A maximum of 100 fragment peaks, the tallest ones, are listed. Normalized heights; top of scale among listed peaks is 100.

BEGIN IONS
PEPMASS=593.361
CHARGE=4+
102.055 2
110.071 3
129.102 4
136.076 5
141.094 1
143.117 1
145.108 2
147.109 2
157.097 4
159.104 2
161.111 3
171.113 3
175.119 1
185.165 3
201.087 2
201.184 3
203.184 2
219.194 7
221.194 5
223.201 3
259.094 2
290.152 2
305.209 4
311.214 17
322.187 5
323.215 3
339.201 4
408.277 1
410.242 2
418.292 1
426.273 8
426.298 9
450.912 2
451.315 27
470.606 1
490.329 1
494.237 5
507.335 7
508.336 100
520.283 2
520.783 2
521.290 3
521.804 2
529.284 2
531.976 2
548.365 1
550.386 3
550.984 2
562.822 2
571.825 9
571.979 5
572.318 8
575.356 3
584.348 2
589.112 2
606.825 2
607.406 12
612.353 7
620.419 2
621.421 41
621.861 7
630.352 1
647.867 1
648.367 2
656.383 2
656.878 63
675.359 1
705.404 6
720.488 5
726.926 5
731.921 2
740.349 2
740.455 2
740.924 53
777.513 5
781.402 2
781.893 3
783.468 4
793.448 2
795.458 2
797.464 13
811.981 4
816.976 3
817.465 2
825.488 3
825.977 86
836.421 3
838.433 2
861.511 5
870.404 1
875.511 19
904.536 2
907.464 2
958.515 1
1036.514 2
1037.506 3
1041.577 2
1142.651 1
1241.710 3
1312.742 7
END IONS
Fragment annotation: y1 = 451.315, y2 = 508.336, y3 = 621.421, y3++ = 311.214, y4 = 720.488, y5 = 777.513, b6 = 904.536, b8 = 1142.651, b8++ = 571.825, b9 = 1241.710, b10 = 1312.742, b10++ = 656.878, b11++ = 705.404, b12++ = 740.924, b13++ = 797.464, b14++ = 825.977, b15++ = 875.511, y2-H2O = 490.329, b8-H2O++ = 562.822, b9-H2O++ = 612.353, b10-H2O++ = 647.867, b10-NH3++ = 648.367, b12-H2O++ = 731.921, b14-H2O++ = 816.976, b14-NH3++ = 817.465, precursor-NH3++++ = 589.112, internal-GV-CO = 129.102, internal-GI-CO = 143.117, internal-GV = 157.097, internal-GI = 171.113, internal-VAPA = 339.201, Imm-H = 110.071, whole tag = 305.209
Likeliest peptide: [+304.2054]-TSGIQLHTVAPALGVIGK[+304.2054]
Est. probability: 0.99
Could also be: n/a
Modified residues: an iTRAQ 8-plex tag on the N-terminus and an iTRAQ 8-plex tag on K18
Explained intensity: 71%
Cleavages seen: 11 of 17
Protein's organism: Phaeodactylum tricornutum
Order taken from the database: T1-L6, H7-T8

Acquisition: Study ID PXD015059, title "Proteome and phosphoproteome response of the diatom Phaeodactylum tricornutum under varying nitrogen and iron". The sample was prepared from Phaeodactylum tricornutum. Recorded for this sample: material: cells. The digestion used trypsin. Run on LTQ Orbitrap Velos.